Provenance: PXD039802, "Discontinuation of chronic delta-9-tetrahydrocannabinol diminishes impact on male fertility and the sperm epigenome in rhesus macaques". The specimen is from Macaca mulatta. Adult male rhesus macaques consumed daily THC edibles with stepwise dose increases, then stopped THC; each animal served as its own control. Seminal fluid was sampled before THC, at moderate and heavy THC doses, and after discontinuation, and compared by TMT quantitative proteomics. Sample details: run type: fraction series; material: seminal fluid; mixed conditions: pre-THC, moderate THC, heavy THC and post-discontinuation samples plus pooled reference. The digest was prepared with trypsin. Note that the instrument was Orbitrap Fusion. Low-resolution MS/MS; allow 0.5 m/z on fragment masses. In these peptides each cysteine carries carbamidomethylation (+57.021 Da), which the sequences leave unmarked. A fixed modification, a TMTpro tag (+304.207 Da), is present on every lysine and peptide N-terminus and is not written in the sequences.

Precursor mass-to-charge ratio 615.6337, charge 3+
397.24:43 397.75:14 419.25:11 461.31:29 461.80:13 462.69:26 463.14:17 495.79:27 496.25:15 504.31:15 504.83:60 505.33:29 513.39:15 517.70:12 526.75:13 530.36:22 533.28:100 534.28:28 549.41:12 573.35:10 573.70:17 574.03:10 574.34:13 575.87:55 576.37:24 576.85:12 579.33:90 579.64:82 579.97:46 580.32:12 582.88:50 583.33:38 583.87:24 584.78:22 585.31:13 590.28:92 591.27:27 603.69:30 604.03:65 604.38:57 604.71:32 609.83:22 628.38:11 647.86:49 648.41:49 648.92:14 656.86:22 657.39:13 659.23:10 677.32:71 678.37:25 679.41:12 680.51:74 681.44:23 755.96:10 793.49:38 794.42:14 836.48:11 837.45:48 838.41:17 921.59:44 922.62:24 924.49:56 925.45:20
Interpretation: LMMLQSCSGPTCR
How sure: near certain, 99%
Mods: only the fixed ones
Molecular formula: C68[13C]7H130N20[15N]2O23S4
Calculated mass: 1843.8738 Da
Matched intensity: 52%
Backbone bonds with an ion: 9 of 12
Residues the ladder does not order: L1-M2, P10-T11, C12-R13
Labelled peaks:
y7(2+) or y3-NH3	419.25
y8(2+)	462.69
b6(2+)	504.83
y9(2+)	526.75
y4	533.28
y4+i	534.28
b2	549.41
b7-H2O(2+)	575.87
y10(2+)	583.33
y5	590.28
y5+i	591.27
prec-H2O(3+)	609.83
b8(2+)	628.38
b9-H2O(2+)	647.86
b9(2+)	656.86
y6	677.32
y6+i	678.37
b3	680.51
b3+i	681.44
b11(2+)	755.96
b4	793.49
b4+i	794.42
y7	837.45
y7+i	838.41
b5	921.59
b5+i	922.62
y8	924.49
y8+i	925.45